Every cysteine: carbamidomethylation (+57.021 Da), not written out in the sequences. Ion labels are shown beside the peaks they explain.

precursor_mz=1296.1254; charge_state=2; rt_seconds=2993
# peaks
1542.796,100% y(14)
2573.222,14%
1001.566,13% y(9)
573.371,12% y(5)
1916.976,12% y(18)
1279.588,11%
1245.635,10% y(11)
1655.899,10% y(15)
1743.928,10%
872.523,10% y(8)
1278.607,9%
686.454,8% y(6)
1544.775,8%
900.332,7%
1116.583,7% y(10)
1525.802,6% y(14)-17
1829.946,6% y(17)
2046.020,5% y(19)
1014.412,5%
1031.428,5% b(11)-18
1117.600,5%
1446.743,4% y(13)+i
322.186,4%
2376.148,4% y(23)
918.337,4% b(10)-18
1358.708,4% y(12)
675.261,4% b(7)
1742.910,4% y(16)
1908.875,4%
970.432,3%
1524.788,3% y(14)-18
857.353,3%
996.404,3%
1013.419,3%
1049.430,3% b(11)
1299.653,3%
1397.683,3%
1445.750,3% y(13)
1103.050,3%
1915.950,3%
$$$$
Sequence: TNGDSAESSSLPSLEDEGEIGQLKK
Match confidence: high, 99%
Lower-ranked matches: none
Modified residues: none | Theoretical neutral mass: 2590.2246 Da | Error: +4.5 ppm | Cleavages seen: 15 of 24 | Species: Sordaria macrospora | Residues whose order the peaks leave open: T1-N2, G3-A6, G18-E19, G21-K25

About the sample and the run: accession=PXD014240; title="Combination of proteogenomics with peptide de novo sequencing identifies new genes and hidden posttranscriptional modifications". The material is from Sordaria macrospora. Sample details: strain: R19027 (wild type); genotype: wild type; genome: PRJNA391581; material: mycelium; time: 7 days; medium: BMM liquid medium; method: trypsin digestion, pH 8. The sample was digested using trypsin.